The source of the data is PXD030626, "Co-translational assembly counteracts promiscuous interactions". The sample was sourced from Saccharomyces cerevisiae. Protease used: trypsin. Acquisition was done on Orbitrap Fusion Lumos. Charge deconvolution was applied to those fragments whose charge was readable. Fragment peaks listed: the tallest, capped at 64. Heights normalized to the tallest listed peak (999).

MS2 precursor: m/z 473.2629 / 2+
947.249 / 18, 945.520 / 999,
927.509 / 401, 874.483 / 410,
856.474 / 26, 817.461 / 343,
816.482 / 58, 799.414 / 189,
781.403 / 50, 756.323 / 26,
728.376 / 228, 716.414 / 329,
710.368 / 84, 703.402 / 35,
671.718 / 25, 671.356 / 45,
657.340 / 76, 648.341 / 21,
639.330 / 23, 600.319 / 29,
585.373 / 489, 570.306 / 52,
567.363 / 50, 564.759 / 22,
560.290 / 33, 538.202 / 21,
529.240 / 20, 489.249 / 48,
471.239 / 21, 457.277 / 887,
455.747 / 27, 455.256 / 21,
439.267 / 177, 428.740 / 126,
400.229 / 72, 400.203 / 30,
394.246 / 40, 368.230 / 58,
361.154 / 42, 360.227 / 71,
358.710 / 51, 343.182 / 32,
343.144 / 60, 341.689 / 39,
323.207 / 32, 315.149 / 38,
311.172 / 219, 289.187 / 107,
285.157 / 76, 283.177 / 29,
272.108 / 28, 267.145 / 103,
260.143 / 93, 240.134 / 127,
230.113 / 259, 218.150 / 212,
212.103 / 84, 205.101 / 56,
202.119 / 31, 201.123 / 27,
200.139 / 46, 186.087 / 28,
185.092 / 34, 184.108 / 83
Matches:
1. AGTMKPAAAK (secure)
PTMs: none | Chemical formula: C40H72N12O12S | Precursor error: -0.1 ppm | Explained intensity: 77% | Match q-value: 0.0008 | Specificity: one end was not made by the enzyme | Order not fixed by the main ion series: none
Fragment annotation:
y2-H2O: 200.139
y2-NH3: 201.123
a3: 202.119
b3-H2O: 212.103
y2: 218.150
b3: 230.113
int(PAA): 240.134
int(MK): 260.143
y3: 289.187
int(PAAA): 311.172
b4-H2O: 343.144
y7++: 358.710
y4: 360.227
b4: 361.154
int(KPAA): 368.230
y8-H2O++: 400.229
y9-H2O++: 428.740
y5: 457.277
b5-H2O: 471.239
b5: 489.249
y6: 585.373
b7-H2O: 639.330
b7: 657.340
b8-H2O: 710.368
y7: 716.414
b8: 728.376
b9-H2O: 781.403
b9: 799.414
y8: 817.461
y9-H2O: 856.474
y9: 874.483
precursor: 945.520